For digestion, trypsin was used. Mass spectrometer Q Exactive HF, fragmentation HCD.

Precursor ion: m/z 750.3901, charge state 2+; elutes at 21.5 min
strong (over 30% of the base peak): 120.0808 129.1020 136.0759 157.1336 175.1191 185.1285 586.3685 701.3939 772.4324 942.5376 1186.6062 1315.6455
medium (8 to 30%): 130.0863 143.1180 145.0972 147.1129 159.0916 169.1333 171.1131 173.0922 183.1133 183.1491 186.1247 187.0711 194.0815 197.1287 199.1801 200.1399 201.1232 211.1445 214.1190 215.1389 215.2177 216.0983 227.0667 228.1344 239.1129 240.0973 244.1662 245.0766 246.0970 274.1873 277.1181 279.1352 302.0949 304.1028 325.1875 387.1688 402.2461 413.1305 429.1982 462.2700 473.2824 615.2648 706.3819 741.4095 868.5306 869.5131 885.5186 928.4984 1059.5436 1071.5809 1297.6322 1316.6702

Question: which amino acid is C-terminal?
It is arginine (R).

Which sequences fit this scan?
AIEDEGLADLAQVR
How sure: 99%

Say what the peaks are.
{"y1+": 175.1191, "y2+": 274.1873, "y3+": 402.2461, "y4+": 473.2824, "y5+": 586.3685, "y6+": 701.3939, "y7+": 772.4324, "y8+": 885.5186, "y9+": 942.5376, "y10+": 1071.5809, "y11+": 1186.6062, "y12+": 1315.6455, "b2+": 185.1285, "b4+": 429.1982, "b6+": 615.2648, "y12-H2O+": 1297.6322, "a2+": 157.1336, "GL-CO internal": 143.1180, "GL internal": 171.1131, "EG internal": 187.0711, "QV-CO internal": 200.1399, "ED-H2O internal": 227.0667, "QV internal": 228.1344, "ED internal": 245.0766}

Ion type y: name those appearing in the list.
y1, y2, y3, y4, y5, y6, y7, y8, y9, y10, y11 and y12.

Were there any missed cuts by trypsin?
None were missed.

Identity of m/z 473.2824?
At m/z 473.2824 the ion is y4+, which denotes the last 4 residues (AQVR), charge 1+.